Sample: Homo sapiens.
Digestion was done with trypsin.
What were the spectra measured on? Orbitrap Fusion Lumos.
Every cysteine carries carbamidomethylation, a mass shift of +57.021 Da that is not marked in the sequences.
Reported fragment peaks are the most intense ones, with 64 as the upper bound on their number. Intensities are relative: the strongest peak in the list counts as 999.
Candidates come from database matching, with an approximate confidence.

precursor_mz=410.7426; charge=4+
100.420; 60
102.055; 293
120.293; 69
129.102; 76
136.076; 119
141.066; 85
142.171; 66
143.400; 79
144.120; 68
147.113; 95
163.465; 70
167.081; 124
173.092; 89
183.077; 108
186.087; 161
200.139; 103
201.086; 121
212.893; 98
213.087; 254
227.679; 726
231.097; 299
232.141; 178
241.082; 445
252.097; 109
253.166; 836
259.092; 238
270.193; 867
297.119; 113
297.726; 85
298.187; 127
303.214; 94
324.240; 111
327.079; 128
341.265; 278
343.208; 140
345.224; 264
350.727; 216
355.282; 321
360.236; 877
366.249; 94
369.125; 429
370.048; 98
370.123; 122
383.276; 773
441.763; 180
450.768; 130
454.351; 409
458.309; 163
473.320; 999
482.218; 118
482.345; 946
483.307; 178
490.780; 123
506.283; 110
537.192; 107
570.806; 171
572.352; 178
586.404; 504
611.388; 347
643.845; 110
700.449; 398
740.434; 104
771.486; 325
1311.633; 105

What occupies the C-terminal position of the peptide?
K, lysine.

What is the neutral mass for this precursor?
That works out to 1638.941 Da: (m/z − 1.00728) × 4.

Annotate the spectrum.
y1+ at 147.11, y2+ at 303.21, y3+ at 360.24, y4+ at 473.32, y5+ at 586.40, y6+ at 700.45, y6++ at 350.73, y7+ at 771.49, y8++ at 450.77, b2+ at 270.19, b3+ at 383.28, b4+ at 482.35, b5+ at 611.39, b6+ at 740.43, y1-H2O+ at 129.10, y3-NH3+ at 343.21, y8-H2O++ at 441.76, y9-H2O++ at 506.28, y10-H2O++ at 570.81, b2-NH3+ at 253.17, b3-NH3+ at 366.25, a3+ at 355.28, a4+ at 454.35, int. EA-CO at 173.09, int. EA-H2O at 183.08, int. AN at 186.09, int. EA at 201.09, int. EE-CO at 231.10, int. EE-H2O at 241.08, int. EE at 259.09, immonium E at 102.06

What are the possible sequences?
LRLVEEEANILGRK - secure

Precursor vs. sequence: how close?
Calculated m/z: 410.7427; error: -0.2 ppm.